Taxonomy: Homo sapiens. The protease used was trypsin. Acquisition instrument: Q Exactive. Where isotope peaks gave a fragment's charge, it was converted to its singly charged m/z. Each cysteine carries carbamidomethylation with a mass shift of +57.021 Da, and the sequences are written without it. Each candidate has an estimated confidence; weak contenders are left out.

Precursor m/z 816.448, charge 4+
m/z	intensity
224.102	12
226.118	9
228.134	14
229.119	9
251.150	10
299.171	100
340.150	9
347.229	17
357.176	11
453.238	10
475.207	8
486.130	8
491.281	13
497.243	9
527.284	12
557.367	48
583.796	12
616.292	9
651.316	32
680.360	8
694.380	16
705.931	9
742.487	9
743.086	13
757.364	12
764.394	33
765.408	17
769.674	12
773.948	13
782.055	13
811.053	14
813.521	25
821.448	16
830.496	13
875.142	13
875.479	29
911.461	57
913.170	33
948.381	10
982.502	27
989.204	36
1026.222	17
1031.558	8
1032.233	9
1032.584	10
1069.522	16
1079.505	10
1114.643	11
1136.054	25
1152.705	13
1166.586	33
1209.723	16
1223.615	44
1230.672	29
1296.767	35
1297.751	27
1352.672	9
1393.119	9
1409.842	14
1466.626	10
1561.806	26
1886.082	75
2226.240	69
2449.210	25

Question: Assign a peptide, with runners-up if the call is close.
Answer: GIQVEIYSFPKDPEIHLSGPLEAGKPITVK, near certain, 99%

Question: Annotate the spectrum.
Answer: {"299.171": "b3+", "347.229": "y3+", "357.176": "int(QVE)", "527.284": "b5+", "557.367": "y5+", "680.360": "b12-H2O++", "742.487": "y7+", "773.948": "y15++", "813.521": "y8+", "830.496": "y16++", "875.142": "y24+++", "875.479": "y24+++ M+1", "1031.558": "y28+++", "1152.705": "y11+", "1209.723": "y12+", "1230.672": "y23++", "1296.767": "y13+", "1409.842": "y14+", "1886.082": "y18+", "2226.240": "y21+"}